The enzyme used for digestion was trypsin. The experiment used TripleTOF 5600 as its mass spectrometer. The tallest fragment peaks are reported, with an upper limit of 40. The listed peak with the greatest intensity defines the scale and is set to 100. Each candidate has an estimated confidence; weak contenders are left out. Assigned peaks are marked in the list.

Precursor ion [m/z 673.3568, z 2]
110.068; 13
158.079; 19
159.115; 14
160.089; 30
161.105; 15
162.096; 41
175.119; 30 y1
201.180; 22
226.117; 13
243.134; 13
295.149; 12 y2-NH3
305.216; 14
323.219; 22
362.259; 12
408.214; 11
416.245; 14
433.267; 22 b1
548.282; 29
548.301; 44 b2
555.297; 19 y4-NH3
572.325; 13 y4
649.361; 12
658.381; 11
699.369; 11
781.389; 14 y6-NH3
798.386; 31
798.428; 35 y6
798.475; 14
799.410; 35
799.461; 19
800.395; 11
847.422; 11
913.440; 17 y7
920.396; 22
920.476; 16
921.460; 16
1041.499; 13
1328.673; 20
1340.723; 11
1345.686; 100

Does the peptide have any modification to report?
Yep: an iTRAQ 8-plex tag on the N-terminus.

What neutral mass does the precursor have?
1344.699 Da, found by subtracting 1.00728 from the m/z and multiplying the difference by 2.

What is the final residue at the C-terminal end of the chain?
Arginine, symbol R.

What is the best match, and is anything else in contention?
[+304.2054]-QDPELFHR
Probability: 95%

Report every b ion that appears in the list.
b1 and b2.

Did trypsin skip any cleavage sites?
Zero missed sites.